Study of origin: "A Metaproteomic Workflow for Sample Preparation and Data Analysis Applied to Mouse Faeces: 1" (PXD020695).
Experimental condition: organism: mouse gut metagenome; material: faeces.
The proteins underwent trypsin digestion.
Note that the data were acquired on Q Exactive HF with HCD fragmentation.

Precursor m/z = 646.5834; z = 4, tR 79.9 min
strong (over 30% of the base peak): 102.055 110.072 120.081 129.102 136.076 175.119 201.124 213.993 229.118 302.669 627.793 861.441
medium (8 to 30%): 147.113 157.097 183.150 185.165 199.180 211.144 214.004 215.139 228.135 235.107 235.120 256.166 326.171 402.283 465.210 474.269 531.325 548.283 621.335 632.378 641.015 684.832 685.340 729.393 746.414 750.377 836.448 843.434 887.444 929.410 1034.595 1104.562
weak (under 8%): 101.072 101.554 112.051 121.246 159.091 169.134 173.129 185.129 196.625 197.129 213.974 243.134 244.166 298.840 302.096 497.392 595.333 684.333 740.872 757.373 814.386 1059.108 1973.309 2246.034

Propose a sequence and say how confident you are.
YRLDHEDPIDILEIDNTEVRK
Probability correct: 99%

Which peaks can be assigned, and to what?
110.072 -> immonium H, 136.076 -> immonium Y, 102.055 -> immonium E, 627.793 -> b10++, 129.102 -> y1-H2O, 229.118 -> b5+++, 861.441 -> y7, 147.113 -> y1, 929.410 -> b7, 326.171 -> internal-DPI, 746.414 -> y6, 465.210 -> b7++, 548.283 -> b4, 531.325 -> y4, 685.340 -> b5, 843.434 -> y7-H2O, 684.832 -> b11++ isotope, 402.283 -> y3, 729.393 -> y6-NH3, 632.378 -> y5, 684.333 -> b11++, 814.386 -> b6, 740.872 -> b12++